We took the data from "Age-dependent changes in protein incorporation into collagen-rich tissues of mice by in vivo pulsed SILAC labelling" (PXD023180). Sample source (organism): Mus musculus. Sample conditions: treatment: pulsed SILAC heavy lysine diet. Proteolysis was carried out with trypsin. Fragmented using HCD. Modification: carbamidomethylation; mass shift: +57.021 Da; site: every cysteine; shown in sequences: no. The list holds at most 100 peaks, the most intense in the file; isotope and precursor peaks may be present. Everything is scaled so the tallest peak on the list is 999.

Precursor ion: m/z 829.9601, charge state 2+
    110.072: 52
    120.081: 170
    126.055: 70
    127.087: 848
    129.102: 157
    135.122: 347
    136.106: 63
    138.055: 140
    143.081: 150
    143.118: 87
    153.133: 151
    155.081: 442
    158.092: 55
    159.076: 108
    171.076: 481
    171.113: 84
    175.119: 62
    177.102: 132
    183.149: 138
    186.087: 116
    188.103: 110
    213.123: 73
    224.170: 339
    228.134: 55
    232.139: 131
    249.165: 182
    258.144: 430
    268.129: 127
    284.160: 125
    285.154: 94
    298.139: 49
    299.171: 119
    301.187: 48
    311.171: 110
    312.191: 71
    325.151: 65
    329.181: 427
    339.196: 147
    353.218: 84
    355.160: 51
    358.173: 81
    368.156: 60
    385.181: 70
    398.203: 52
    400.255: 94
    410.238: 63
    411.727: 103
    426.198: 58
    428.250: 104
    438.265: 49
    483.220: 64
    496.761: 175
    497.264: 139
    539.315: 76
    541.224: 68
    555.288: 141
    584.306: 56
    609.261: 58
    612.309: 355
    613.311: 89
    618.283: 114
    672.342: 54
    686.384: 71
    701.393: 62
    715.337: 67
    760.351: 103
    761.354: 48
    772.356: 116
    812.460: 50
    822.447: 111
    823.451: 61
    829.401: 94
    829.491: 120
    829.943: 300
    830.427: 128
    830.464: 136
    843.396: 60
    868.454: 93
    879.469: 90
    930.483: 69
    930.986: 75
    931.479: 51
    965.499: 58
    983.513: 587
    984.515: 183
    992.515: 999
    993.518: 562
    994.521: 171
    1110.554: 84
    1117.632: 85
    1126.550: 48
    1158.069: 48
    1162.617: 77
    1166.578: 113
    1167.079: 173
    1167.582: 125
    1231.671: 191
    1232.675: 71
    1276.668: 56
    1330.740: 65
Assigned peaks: imm. F 120.081; y1-H2O 135.122; y1-NH3 136.106; y1 153.133; b2 159.076; y2 224.170; internal GVA 228.134; b3 258.144; internal AVN 285.154; internal PAE 298.139; a4 301.187; b4-H2O 311.171; b4 329.181; y3 339.196; a5 400.255; b5-H2O 410.238; b5 428.250; y4 438.265; y5 539.315; y6 686.384; y13^2+ 701.393; y8-H2O 868.454; y9-H2O 965.499; y9 983.513; y9 iso1 984.515; y10 1117.632; y11 1231.671; y11 iso1 1232.675; y12 1330.740
Assignment: TGVAVNK[Label:13C(6)]PAEFTVDAK[Label:13C(6)] - 0.99
Elemental formula: C61[13C]12H119N19O24; Calculated monoisotopic mass: 1657.9078 Da; Backbone bonds with an ion: 12 of 15; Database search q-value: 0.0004; Observed mass: 1657.906 Da; Order not fixed by the main ion series: T1-G2, P8-E10